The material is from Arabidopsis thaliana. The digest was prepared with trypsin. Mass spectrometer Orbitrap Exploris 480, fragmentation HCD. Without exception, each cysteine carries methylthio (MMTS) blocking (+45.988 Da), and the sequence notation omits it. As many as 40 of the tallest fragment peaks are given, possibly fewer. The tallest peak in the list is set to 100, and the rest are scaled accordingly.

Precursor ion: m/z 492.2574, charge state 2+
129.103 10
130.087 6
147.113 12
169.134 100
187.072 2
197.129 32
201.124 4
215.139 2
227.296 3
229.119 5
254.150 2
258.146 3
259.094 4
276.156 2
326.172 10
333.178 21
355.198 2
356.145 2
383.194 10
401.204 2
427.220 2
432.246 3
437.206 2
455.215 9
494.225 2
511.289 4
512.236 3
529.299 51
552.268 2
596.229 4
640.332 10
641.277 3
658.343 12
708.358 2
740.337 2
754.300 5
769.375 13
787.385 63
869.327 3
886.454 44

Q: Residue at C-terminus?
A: Lysine (K)

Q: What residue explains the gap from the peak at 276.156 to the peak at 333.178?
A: The gap amounts to 57.022; the matching residue is glycine (G) at residue mass 57.021.

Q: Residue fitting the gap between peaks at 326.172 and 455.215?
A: The spacing comes out at 129.043. That corresponds to glutamate (E), residue mass 129.043.

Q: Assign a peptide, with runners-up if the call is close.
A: PVEEPVGEK - 0.99

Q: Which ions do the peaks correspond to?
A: y1-H2O at 129.103 | y1-NH3 at 130.087 | y1 at 147.113 | a2 at 169.134 | GE internal at 187.072 | b2 at 197.129 | VE-CO internal at 201.124 | VE internal at 229.119 | PVG internal at 254.150 | y2-H2O at 258.146 | EE internal at 259.094 | y2 at 276.156 | b3 at 326.172 | y3 at 333.178 | EEP internal at 356.145 | EPVG internal at 383.194 | a4 at 427.220 | y4 at 432.246 | b4-H2O at 437.206 | b4 at 455.215 | y5-H2O at 511.289 | y5 at 529.299 | b5 at 552.268 | y6-H2O at 640.332 | y6 at 658.343 | b7 at 708.358 | y7-H2O at 769.375 | y7 at 787.385 | y8 at 886.454

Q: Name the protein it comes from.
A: Uncharacterized protein (AN1_LOCUS24596, A0A5S9YAR6), residues 230 to 238 (shared; other genes: 3).

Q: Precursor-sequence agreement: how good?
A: The theoretical value, m/z 492.2558, yields a relative error of +3.2 ppm.

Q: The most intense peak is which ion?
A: Ion: a2. m/z: 169.134. Corresponds to the first 2 residues (PV), charge 1+, minus CO.